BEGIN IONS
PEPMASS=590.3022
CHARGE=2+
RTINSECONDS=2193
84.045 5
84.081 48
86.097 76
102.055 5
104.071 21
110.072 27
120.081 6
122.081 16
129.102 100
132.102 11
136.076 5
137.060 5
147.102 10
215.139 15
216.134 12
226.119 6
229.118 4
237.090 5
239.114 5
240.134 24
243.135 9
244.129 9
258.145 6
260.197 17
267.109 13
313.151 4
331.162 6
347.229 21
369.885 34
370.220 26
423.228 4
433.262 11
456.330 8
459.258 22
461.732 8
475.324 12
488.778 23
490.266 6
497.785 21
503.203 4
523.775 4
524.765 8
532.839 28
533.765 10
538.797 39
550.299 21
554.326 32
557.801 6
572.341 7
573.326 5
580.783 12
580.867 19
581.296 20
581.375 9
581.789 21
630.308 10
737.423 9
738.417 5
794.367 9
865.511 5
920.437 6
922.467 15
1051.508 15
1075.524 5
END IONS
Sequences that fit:
* KEKEDFRDL (near certain)
Mods: none; Elemental formula: C51H82N14O18; Monoisotopic mass: 1178.5932 Da; Explained intensity: 31%; Backbone bonds with an ion: 5 of 8; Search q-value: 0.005; Protein's organism: Homo sapiens; Observed mass: 1178.590 Da
Annotated peaks: immonium E-H2O (84.045) | immonium K-NH3 (84.081) | immonium L/I (86.097) | immonium E (102.055) | immonium F (120.081) | y1 (132.102) | y2-H2O (229.118) | b2-H2O (240.134) | b2 (258.145) | y7^2 (461.732) | b8^2 (524.765) | y4 (550.299) | precursor-H2O^2 (581.296) | precursor-NH3^2 (581.789) | b5 (630.308) | y6 (794.367) | y7 (922.467) | y8 (1051.508)

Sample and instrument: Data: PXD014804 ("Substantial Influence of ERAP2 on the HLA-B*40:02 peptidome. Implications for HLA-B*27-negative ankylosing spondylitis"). Organism(s): Homo sapiens. Take into account that no protease digestion was applied to these peptides. Mass spectrometer Q Exactive, fragmentation HCD.